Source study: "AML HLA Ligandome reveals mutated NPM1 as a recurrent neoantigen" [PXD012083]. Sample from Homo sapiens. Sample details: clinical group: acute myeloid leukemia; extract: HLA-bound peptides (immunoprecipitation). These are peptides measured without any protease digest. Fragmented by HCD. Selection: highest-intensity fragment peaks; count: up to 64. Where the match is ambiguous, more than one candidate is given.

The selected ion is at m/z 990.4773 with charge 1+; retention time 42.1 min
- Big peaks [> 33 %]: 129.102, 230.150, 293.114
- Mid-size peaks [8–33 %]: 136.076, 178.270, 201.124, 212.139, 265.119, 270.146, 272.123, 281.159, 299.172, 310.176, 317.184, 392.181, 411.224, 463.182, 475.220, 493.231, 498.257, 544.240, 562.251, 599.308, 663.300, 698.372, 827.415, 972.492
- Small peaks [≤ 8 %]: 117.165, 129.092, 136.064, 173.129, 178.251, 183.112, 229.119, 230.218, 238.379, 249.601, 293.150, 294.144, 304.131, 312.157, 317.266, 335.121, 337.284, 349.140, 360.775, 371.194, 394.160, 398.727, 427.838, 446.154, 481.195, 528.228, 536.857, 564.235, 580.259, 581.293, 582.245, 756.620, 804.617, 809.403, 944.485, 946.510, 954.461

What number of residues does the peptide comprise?
Residues: 8.

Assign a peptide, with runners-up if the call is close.
YEVTSTKY, probability 99%

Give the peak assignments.
136.076: imm. Y | 173.129: internal VT-CO | 183.112: internal VT-H2O | 201.124: internal VT | 212.139: internal TK-H2O | 229.119: internal EV | 230.150: internal TK | 265.119: a2 | 293.114: b2 | 299.172: internal STK-H2O | 310.176: y2 | 317.184: internal STK | 392.181: b3 | 411.224: y3 | 475.220: b4-H2O | 493.231: b4 | 498.257: y4 | 562.251: b5-H2O | 580.259: b5 | 581.293: y5-H2O | 599.308: y5 | 663.300: b6-H2O | 698.372: y6 | 809.403: b7 | 827.415: y7

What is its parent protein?
Dolichyl-diphosphooligosaccharide--protein glycosyltransferase subunit TMEM258 (TMEM258, P61165), residues 39 to 46.